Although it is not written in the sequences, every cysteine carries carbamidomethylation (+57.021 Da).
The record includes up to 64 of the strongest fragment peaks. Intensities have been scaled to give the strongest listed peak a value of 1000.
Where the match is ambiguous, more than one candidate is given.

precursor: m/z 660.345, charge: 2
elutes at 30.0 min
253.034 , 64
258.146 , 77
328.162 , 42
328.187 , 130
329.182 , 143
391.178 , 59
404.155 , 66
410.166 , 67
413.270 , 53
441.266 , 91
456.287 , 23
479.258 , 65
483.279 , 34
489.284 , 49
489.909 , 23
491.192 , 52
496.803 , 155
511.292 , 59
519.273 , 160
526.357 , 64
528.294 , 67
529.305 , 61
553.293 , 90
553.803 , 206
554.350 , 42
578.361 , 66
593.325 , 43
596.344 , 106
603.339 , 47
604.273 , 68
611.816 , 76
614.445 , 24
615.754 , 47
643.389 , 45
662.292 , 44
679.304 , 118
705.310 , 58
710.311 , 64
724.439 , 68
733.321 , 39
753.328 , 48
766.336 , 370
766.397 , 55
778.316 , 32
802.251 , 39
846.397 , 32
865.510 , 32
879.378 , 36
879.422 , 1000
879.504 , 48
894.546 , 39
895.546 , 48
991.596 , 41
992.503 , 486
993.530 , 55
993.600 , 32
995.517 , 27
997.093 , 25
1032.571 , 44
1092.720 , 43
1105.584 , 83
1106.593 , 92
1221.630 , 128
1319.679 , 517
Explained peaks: 391.178 = y(3); 519.273 = y(4); 679.304 = y(5); 766.336 = y(6); 879.422 = y(7); 992.503 = y(8); 1105.584 = y(9); 553.293 = y(9)++; 328.187 = b(3); 441.266 = b(4); 554.350 = b(5); 258.146 = y(2)-H2O; 413.270 = a(4); 526.357 = a(5); 1319.679 = prec; 404.155 = internal CKD; 1106.593 = y(9) iso1
Leading candidate: VDIILSCKDEK 99%
Modifications: only the fixed ones; Share of listed intensity explained: 56%; Bond coverage: 7 of 10; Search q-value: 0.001; Order not fixed by the main ion series: V1-D2, D9-K11

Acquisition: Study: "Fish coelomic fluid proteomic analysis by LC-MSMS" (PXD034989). Protease used: trypsin. Measured on timsTOF Pro.